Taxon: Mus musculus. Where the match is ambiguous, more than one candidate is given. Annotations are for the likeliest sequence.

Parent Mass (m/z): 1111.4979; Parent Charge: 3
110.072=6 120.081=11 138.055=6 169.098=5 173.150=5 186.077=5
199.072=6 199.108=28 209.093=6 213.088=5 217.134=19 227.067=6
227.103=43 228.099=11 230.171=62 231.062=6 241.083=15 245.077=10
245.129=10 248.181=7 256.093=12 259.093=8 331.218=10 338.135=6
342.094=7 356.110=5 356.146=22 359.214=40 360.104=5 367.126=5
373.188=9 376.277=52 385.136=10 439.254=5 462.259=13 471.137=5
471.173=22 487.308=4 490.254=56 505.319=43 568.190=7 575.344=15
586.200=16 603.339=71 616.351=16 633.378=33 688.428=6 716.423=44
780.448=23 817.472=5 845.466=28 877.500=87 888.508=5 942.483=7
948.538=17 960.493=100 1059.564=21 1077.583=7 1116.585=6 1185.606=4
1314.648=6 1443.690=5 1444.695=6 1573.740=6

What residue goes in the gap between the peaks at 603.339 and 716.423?
They sit 113.084 apart, and that matches leucine or isoleucine (L/I) (residue mass 113.084).

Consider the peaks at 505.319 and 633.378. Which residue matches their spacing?
The gap amounts to 128.059; the matching residue is glutamine (Q) at residue mass 128.059.

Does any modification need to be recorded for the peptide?
Yes. Modification entry: a TMT 6/10/11-plex tag on the N-terminus, phosphorylation on S9 and a TMT 6/10/11-plex tag on K24.

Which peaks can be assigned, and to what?
376.277	y(1)
505.319	y(2)
633.378	y(3)
780.448	y(4)
877.500	y(5)
439.254	y(5)^2+
948.538	y(6)
1077.583	y(7)
359.214	b(1)
490.254	b(2)
603.339	b(3)
716.423	b(4)
845.466	b(5)
960.493	b(6)
1059.564	b(7)
1116.585	b(8)
487.308	y(2)-H2O
616.351	y(3)-NH3
942.483	b(6)-H2O
1185.606	b(9)-H3PO4
1314.648	b(10)-H3PO4
1443.690	b(11)-H3PO4
331.218	a(1)
462.259	a(2)
575.344	a(3)
688.428	a(4)
817.472	a(5)
169.098	internal-AP
199.108	internal-EP-CO
209.093	internal-EP-H2O
217.134	internal-ML-CO
227.067	internal-ED-H2O
227.103	internal-EP
231.062	internal-DD
241.083	internal-EE-H2O
245.077	internal-ED
245.129	internal-ML
259.093	internal-EE
338.135	internal-EEP-H2O
342.094	internal-EDD-H2O
356.146	internal-EEP
360.104	internal-EDD
373.188	internal-PFQ
471.173	internal-PEED
586.200	internal-PEEDD
120.081	imm F
230.171	cleaved tag
1444.695	b(11)-H3PO4 13C

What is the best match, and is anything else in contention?
[+229.1629]-EMLLEDVGS[+79.9663]EEEPEEDDEAPFQEK[+229.1629]
Estimated confidence: 99%

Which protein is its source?
Nuclear ubiquitous casein and cyclin-dependent kinase substrate 1 (Nucks1, Q80XU3), residues 105 to 128.

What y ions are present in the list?
y1, y2, y3, y4, y5, y6 and y7.